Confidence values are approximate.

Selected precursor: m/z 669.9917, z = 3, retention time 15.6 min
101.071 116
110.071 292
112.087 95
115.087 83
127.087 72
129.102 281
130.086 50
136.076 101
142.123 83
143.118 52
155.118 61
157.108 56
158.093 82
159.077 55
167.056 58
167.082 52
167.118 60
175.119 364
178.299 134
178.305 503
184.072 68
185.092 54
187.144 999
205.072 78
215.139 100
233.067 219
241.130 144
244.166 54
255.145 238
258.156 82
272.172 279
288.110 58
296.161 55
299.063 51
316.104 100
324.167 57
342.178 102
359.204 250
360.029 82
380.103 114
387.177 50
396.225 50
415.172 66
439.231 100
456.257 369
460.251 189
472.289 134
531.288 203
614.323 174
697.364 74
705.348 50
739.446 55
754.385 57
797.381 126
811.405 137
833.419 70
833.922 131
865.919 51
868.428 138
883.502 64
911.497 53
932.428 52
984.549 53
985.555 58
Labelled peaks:
ion	m/z
y1	175.119
y2	272.172
y3	359.204
y4	460.251
y5	531.288
b2	215.139
b4	472.289
b9	911.497
y1-18	157.108
y1-17	158.093
y2-17	255.145
y3-17	342.178
y6-64	614.323
y10-64	932.428
a2	187.144
a9	883.502
internal GT	159.077
internal SP-18	167.082
internal SP	185.092
internal TR	258.156
internal PPT	296.161
immonium R-17	112.087
Suggested sequence: TITRPPTSGTGGGM[Oxidation]M[Oxidation]ATSPR
Estimated probability: 90%
Also possible: none
Modifications: oxidation on M14 and oxidation on M15 | Molecular formula: C80H138N26O30S2 | Calculated mass: 2006.9514 Da | Bond coverage: 8 of 19 | Protein: TOM1-like protein 2 (O3P69_014361, A0AAW0TAU5) | Taxon: Scylla paramamosain

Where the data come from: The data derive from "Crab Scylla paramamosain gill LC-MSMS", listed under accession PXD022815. The specimen is from Scylla paramamosain. Digestion protease: trypsin. Spectra were recorded on Orbitrap Fusion Lumos using HCD fragmentation.